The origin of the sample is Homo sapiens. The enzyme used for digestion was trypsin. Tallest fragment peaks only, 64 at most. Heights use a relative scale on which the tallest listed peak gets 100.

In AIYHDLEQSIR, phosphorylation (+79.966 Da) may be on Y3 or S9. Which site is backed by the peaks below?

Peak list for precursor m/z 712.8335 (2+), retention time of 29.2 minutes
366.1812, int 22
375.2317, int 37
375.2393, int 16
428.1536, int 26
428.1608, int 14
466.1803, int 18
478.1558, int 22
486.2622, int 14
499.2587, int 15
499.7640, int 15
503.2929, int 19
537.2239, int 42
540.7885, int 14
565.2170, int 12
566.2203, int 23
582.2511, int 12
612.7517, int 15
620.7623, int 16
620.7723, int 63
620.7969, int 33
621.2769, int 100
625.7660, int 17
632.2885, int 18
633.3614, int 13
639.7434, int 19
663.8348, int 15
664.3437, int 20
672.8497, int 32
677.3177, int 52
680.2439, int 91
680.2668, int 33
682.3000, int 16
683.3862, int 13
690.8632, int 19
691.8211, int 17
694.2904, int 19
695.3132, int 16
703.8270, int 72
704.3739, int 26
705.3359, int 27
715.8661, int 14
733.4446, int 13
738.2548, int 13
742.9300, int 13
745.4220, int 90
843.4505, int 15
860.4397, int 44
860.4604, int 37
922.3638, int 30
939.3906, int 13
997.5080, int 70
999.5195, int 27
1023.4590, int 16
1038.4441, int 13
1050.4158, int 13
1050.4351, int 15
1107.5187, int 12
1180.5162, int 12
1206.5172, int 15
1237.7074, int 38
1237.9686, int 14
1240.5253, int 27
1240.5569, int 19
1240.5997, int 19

With the modification on Y3 there is a fit to b5 at 680.2439, y6 at 745.4220 and y8 at 997.5080; with it on S9 there is not. The peptide is AIY[Phospho]HDLEQSIR; the site is Y3.

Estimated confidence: 99%
Peak identities:
- 375.2317: y3
- 503.2929: y4
- 745.4220: y6
- 860.4397: y7
- 997.5080: y8
- 499.2587: y8 2+
- 1240.5253: y9
- 620.7723: y9 2+
- 677.3177: y10 2+
- 428.1608: b3
- 565.2170: b4
- 680.2439: b5
- 922.3638: b7
- 1050.4351: b8
- 625.7660: b10 2+
- 486.2622: y4-NH3
- 537.2239: a4
- 663.8348: precursor-H3PO4 2+
- 703.8270: precursor-H2O 2+
- 499.7640: y8 2+ iso1